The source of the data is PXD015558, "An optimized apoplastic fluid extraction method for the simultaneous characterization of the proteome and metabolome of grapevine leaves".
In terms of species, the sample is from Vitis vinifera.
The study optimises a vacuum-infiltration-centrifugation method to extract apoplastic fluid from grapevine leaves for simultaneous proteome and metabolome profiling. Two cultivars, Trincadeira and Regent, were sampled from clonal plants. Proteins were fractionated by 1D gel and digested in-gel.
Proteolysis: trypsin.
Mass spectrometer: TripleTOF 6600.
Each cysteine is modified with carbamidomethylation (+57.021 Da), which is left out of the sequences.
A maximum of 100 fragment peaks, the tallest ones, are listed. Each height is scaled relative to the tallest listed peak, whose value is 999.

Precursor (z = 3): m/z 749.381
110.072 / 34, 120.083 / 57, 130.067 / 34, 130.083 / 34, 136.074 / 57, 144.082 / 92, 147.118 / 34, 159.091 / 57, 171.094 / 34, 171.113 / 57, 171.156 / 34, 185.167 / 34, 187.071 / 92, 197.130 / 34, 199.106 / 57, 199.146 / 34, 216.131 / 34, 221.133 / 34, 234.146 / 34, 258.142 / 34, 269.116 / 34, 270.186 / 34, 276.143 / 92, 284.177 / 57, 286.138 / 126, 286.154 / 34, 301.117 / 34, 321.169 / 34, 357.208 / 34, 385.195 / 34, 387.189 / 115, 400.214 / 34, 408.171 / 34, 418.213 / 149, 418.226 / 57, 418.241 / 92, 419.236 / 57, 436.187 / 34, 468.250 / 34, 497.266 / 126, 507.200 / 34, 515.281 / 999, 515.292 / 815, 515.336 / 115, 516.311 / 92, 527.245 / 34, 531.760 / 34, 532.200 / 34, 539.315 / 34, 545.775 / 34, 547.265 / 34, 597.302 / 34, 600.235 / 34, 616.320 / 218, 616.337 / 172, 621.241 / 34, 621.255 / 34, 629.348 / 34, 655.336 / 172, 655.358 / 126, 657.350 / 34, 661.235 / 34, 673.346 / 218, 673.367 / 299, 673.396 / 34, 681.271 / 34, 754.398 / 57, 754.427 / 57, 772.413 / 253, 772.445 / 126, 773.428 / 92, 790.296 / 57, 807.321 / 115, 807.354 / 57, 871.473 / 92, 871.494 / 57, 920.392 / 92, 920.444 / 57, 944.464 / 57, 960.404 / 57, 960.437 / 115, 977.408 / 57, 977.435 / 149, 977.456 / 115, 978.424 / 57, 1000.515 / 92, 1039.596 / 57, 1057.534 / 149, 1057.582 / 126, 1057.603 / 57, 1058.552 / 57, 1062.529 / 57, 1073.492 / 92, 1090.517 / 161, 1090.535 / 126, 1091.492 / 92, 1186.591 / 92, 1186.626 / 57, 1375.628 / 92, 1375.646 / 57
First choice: FGACANWLGLVGEVVGTPPSSK (prob. 0.99)
Elemental formula: C101H156N26O30S
Monoisotopic mass: 2245.1201 Da
Matched intensity: 50%
Cleavages seen: 18 of 21
Identified fragments:
147.118 y1
234.146 y2
321.169 y3
418.226 y4
515.281 y5
258.142 y5 2+
616.337 y6
673.346 y7
772.413 y8
871.494 y9
1000.515 y10
1057.534 y11
276.143 b3
507.200 b5
621.241 b6
807.321 b7
920.392 b8
977.435 b9
1090.517 b10
1375.646 b13
130.083 y1-NH3
216.131 y2-H2O
400.214 y4-H2O
497.266 y5-H2O
655.336 y7-H2O
754.398 y8-H2O
655.358 y14-NH3 2+
977.456 y19-NH3 2+
790.296 b7-NH3
960.404 b9-NH3
1073.492 b10-NH3
171.113 int LG
187.071 int GE
199.106 int TP
199.146 int VV
286.138 int VGE
357.208 int VVGT
532.200 int CANW
120.083 immonium F
159.091 immonium W
773.428 y8 M+1
978.424 b9 M+1
1058.552 y11 M+1